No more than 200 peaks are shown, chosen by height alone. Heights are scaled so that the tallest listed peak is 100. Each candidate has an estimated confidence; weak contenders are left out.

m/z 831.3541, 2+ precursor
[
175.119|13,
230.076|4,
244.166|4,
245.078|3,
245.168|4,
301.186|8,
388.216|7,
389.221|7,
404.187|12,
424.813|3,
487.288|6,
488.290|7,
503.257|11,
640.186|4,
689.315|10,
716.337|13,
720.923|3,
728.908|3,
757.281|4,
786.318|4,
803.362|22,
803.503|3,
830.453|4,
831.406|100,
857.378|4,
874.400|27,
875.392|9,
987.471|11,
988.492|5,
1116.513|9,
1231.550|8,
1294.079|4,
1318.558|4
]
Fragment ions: 175.119 (y1 +R); 404.187 (y4 +GGD); 503.257 (y5 +V); 689.315 (y7 +GE); 803.362 (y8 +N); 874.400 (y9 +A); 987.471 (y10 +L); 1116.513 (y11 +E); 1231.550 (y12 +D); 857.378 (y9-NH3); 230.076 (internal-ND); 245.078 (internal-DE)
Best hit: GGNDSDELANGEVGGDR
Probability correct: 0.99
Modifications: none
Elemental formula: C63H100N22O31
Monoisotopic mass: 1660.6925 Da
Error: +0.7 ppm
Bond coverage: 9 of 16
Neutral mass: 1660.694 Da
Stretches of unproven order: G1-S5, G11-E12, G14-D16

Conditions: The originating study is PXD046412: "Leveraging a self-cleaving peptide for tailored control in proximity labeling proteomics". This sample is of Homo sapiens origin. Sample details: material: cells; extract: streptavidin pull-down of biotinylated proteins. Digestion was done with trypsin. Measured on Q Exactive HF. Fragment peaks have been charge-reduced to 1+ wherever their charge could be determined.